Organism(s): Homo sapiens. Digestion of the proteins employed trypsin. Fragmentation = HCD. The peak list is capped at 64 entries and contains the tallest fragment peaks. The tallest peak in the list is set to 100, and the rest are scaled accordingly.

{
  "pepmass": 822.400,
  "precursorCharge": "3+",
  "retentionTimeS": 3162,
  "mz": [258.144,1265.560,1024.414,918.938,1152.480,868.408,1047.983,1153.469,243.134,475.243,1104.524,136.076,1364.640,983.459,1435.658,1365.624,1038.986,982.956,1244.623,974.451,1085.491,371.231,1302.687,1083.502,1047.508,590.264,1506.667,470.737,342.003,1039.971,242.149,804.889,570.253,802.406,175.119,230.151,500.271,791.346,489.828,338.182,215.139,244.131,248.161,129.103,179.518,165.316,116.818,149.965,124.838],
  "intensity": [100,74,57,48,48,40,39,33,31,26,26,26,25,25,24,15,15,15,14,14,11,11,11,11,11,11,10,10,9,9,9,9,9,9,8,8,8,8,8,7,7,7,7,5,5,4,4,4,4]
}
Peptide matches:
1. SGILEQTGATAAVLQSDTMDHYR at M+1	65%
2. SGILEQ[Deamidated]TGATAAVLQSDTMDHYR	25%
The 1 Da shift has two readings: isotope or deamidation.
Protein match: Acidic fibroblast growth factor intracellular-binding protein (FIBP, O43427); Protein positions: 39-61; Observed mass: 2464.178 Da (M+1 peak)
Fragment ions (top candidate): imm Y (136.076), y1 (175.119), int. LE-CO (215.139), a3 (230.151), int. LQ (242.149), int. LE (243.134), int. ATA (244.131), b3 (258.144), y2 (338.182), b4 (371.231), y3 (475.243), b5 (500.271), y4 (590.264), y16++ (868.408), y17++ (918.938), y18-NH3++ (974.451), y18++ (982.956), y18++ M+1 (983.459), y8 (1024.414), y19-NH3++ (1038.986), y9 (1152.480), y10 (1265.560), y11 (1364.640), y12 (1435.658)